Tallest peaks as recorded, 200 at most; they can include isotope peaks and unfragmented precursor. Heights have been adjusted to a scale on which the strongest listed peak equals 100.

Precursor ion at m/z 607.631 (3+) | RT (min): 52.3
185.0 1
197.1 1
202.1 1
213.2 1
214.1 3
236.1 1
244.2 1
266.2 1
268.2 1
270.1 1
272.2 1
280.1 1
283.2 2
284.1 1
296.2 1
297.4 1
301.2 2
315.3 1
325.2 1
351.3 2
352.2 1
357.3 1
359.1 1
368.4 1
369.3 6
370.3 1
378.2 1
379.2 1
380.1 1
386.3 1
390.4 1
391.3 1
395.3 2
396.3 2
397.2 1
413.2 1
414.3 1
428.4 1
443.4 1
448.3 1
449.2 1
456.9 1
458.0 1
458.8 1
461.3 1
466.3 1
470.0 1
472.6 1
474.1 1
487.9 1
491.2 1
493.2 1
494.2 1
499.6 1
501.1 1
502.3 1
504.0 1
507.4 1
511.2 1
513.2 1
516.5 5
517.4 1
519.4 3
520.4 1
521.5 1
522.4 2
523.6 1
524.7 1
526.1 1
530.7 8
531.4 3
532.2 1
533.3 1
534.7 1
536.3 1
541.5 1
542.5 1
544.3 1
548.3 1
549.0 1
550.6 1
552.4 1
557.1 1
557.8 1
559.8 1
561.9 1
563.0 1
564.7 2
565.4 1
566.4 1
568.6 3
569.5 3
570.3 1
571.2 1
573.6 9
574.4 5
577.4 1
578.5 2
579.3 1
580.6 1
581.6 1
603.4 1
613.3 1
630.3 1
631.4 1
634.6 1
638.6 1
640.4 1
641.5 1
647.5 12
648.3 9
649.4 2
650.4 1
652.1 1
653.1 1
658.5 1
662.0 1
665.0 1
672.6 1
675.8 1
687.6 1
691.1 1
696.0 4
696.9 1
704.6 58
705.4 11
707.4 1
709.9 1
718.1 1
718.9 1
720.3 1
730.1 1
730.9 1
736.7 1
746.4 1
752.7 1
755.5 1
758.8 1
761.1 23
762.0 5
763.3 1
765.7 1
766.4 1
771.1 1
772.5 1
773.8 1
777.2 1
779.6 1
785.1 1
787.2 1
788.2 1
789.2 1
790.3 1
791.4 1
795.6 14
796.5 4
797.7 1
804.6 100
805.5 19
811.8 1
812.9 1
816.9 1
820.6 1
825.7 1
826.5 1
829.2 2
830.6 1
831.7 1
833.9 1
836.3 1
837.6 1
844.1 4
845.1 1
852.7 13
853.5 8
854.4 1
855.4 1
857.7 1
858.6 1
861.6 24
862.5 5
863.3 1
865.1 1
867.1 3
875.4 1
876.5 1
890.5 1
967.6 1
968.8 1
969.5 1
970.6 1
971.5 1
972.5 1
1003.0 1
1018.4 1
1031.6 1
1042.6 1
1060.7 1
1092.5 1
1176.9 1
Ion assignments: {"214.1": "b2", "283.2": "b3-H2O", "301.2": "b3", "516.5": "y8^2", "519.4": "y4", "573.6": "y9^2", "647.5": "y10^2", "704.6": "y11^2", "761.1": "y12^2", "795.6": "y13-H2O^2", "804.6": "y13^2", "852.7": "y14-H2O^2 or y14-NH3^2", "861.6": "y14^2"}
Leading candidate: VNSINFDRNIEENEK
Estimated probability: 99%
Bonds covered: 8 of 14
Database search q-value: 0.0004
Protein match: PB1 domain-containing protein (mhp683, Q5ZZM4)
Location: 451-465
Precursor neutral mass: 1819.871 Da
Order not shown by the fragments: R8-E11, E12-K15

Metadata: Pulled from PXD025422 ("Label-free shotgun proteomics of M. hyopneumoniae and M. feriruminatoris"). The study covers Mesomycoplasma hyopneumoniae 232 and Mycoplasma feriruminatoris. Experimental condition: strain: 232; material: cells; medium: Hayflick medium without glucose with 0.5% sodium pyruvate; time: 48 h growth. The sample was digested using trypsin. Fragmentation was carried out by CID, with LTQ Orbitrap Velos as the instrument. MS2 resolution: low (0.5 m/z tolerance).